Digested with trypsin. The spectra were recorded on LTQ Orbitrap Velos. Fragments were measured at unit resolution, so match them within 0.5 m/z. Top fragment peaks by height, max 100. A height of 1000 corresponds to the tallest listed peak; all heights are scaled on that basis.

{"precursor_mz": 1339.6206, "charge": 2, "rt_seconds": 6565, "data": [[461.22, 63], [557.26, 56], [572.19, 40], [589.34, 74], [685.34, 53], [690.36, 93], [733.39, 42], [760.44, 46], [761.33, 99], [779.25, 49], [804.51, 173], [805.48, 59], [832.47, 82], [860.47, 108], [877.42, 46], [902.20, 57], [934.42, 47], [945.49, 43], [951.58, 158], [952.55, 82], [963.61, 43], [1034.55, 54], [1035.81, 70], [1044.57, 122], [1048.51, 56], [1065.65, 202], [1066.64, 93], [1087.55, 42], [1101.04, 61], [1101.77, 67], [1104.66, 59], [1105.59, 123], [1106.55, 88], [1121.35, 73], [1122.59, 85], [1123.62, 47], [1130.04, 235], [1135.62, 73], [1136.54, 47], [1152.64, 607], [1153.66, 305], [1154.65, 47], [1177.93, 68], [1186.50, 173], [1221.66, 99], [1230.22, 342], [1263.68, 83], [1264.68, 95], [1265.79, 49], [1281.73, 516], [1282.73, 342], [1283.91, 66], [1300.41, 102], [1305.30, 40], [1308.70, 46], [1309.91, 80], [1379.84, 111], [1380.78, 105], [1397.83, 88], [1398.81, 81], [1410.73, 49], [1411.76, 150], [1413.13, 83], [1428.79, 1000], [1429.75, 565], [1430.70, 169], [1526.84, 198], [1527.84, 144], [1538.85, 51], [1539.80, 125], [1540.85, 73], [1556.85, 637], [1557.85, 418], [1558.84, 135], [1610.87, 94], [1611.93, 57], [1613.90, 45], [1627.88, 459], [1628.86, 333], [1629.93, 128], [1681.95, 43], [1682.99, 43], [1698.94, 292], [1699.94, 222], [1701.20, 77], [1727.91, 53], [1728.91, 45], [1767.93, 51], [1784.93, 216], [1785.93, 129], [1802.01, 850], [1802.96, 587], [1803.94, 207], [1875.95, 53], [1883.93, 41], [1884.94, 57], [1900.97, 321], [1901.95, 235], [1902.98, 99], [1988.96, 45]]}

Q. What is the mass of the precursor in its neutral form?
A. 2677.227 Da, from (m/z − 1.00728) × 2.

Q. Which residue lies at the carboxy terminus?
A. Arginine, i.e. R.

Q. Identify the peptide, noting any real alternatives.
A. {"GYSLGNWVCAAKFESNFNTQATNR": "near certain, 99%"}

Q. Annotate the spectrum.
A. {"y5": 589.34, "y6": 690.36, "b7-H2O": 760.44, "b7-NH3": 761.33, "y7": 804.51, "y7 13C": 805.48, "b8-NH3": 860.47, "b8": 877.42, "y8": 951.58, "b9-NH3": 963.61, "b10-NH3": 1034.55, "y9-NH3": 1048.51, "y9": 1065.65, "y9 13C": 1066.64, "b11-H2O": 1104.66, "b11-NH3": 1105.59, "b11-NH3 13C": 1106.55, "b11": 1122.59, "b11 13C": 1123.62, "y10-NH3": 1135.62, "y10-NH3 13C": 1136.54, "y10": 1152.64, "y10 13C": 1153.66, "y11-H2O": 1263.68, "y11-NH3": 1264.68, "y11-NH3 13C": 1265.79, "y11": 1281.73, "y11 13C": 1282.73, "b13-H2O": 1379.84, "b13": 1397.83, "b13 13C": 1398.81, "y12-H2O": 1410.73, "y12-NH3": 1411.76, "y12": 1428.79, "y12 13C": 1429.75, "b14": 1526.84, "b14 13C": 1527.84, "y13-H2O": 1538.85, "y13-NH3": 1539.80, "y13-NH3 13C": 1540.85, "y13": 1556.85, "y13 13C": 1557.85, "y14-NH3": 1610.87, "y14-NH3 13C": 1611.93, "b15": 1613.90, "y14": 1627.88, "y14 13C": 1628.86, "y15-NH3": 1681.95, "y15-NH3 13C": 1682.99, "y15": 1698.94, "y15 13C": 1699.94, "b16": 1727.91, "b16 13C": 1728.91, "y16-NH3": 1784.93, "y16-NH3 13C": 1785.93, "y16": 1802.01, "y16 13C": 1802.96, "y17-NH3": 1883.93, "y17-NH3 13C": 1884.94, "y17": 1900.97, "y17 13C": 1901.95, "b18": 1988.96}

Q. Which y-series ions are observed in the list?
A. y5, y6, y7, y8, y9, y10, y11, y12, y13, y14, y15, y16 and y17.